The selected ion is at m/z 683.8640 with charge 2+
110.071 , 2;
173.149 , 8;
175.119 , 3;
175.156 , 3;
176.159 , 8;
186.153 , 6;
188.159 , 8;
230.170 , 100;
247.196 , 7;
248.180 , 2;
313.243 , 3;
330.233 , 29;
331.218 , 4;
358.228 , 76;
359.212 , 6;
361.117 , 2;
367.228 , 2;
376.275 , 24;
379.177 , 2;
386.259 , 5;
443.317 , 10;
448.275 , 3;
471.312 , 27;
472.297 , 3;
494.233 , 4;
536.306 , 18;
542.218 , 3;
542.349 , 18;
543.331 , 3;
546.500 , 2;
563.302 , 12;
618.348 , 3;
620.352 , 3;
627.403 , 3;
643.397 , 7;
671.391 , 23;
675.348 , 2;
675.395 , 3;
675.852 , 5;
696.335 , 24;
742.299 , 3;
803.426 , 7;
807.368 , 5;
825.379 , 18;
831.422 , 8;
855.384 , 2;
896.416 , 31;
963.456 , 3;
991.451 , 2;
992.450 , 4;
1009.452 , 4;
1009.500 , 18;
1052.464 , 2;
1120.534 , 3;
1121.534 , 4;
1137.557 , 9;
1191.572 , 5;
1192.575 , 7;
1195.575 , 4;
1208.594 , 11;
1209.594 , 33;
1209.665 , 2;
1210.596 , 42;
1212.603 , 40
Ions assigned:
376.275 y1
536.306 y2
696.335 y3
825.379 y4
896.416 y5
1009.500 y6
358.228 b1
471.312 b2
542.349 b3
671.391 b4
831.422 b5
991.451 b6
807.368 y4-H2O
330.233 a1
443.317 a2
643.397 a4
803.426 a5
963.456 a6
675.348 p-NH3²⁺
361.117 internal AEC[Carbamidomethyl]
230.170 intact tag
Proposed peptides:
1) [TMT6plex]-QIAEC[Carbamidomethyl]C[Carbamidomethyl]K[TMT6plex] | 99%
Modified residues: a TMT 6/10/11-plex tag on the N-terminus, carbamidomethylation on C5, carbamidomethylation on C6 and a TMT 6/10/11-plex tag on K7 | Formula: C51[13C]8H101N13[15N]2O17S2 | Calculated mass: 1365.7150 Da | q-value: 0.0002 | Protein: Alpha-fetoprotein (AFP, Q3SZ57) | Protein positions: 298-304 | Organism: Bos taurus | Observed mass: 1365.713 Da | Stretches of unproven order: none

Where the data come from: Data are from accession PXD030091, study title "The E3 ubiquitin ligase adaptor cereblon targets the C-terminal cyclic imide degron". The study covers Homo sapiens and Bos taurus. Sample conditions: strain: MM.1S; material: cells. Digest: trypsin. The spectra come from Orbitrap Fusion Lumos, and fragmentation was by HCD.